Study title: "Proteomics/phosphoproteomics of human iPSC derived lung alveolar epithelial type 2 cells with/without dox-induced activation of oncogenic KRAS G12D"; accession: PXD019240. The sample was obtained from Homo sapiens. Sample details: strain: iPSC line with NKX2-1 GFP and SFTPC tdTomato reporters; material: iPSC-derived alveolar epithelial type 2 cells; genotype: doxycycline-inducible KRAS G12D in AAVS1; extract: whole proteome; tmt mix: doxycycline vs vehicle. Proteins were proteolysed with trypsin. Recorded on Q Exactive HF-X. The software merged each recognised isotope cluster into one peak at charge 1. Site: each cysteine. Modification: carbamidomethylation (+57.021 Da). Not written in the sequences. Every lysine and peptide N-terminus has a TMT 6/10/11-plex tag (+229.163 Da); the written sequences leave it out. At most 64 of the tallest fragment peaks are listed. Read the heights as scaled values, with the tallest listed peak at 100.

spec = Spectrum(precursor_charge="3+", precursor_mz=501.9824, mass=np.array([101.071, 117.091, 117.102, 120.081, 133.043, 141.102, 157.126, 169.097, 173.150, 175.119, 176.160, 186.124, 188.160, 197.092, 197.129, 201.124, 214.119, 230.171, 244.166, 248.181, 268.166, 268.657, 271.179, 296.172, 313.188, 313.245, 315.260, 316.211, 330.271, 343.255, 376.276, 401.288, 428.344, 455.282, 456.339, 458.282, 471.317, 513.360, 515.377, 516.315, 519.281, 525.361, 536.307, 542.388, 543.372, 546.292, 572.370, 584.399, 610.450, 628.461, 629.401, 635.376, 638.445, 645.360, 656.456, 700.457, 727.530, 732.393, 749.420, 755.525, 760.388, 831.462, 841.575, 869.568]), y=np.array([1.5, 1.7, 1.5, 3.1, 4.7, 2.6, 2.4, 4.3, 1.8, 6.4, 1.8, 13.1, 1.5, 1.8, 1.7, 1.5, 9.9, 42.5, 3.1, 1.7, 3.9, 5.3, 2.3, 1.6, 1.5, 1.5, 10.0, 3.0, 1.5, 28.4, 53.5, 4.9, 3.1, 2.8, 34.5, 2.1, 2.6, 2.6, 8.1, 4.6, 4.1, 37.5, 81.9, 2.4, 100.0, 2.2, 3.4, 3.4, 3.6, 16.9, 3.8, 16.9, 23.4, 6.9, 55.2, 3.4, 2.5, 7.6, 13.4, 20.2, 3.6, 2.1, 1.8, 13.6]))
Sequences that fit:
- LLSIVNVCK 0.99
Molecular formula: C62[13C]8H124N14[15N]2O17S
Precursor mass error: -0.4 ppm
Intensity explained: 86%
Bonds covered: 8 of 8
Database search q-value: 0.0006
Peak assignments: imm C(cam) 133.043, internal VN-CO 186.124, internal LS 201.124, internal VN 214.119, whole tag 230.171, y2++ 268.657, internal VNV 313.188, a1 315.260, b1 343.255, y1 376.276, a2 428.344, b2 456.339, a3 515.377, y2-NH3 519.281, b3-H2O 525.361, y2 536.307, b3 543.372, a4 628.461, y3 635.376, b4-H2O 638.445, b4 656.456, a5 727.530, y4-NH3 732.393, y4 749.420, b5 755.525, y5-NH3 831.462, a6 841.575, b6 869.568